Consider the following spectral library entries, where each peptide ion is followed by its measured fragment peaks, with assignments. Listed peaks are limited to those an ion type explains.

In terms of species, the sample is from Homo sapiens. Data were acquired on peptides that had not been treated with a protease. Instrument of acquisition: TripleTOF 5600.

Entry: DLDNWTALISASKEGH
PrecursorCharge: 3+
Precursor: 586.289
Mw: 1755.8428
m_z: [156.076, 159.090, 201.124, 213.100, 229.120, 286.174, 342.146, 344.149, 470.235, 557.269, 557.300, 580.619, 628.304, 644.271, 650.338, 715.332, 764.869, 828.421, 941.505, 1012.540, 1113.607, 1299.691, 1413.707, 1510.739, 1528.751]
height: [190, 203, 1000, 167, 312, 82, 155, 127, 105, 110, 186, 90, 211, 92, 100, 591, 234, 335, 174, 148, 184, 160, 112, 91, 493]
annotation: ["y1+", "imm. W", "a2+", "y2+", "b2+", "internal-TAL", "y3+", "b3+", "y4+", "y5+", "y11++", "precursor-NH3+++", "y6+", "b5+", "y12++", "y7+", "y14++", "y8+", "y9+", "y10+", "y11+", "y12+", "y13+", "y14-H2O+", "y14+"]
Conf.: high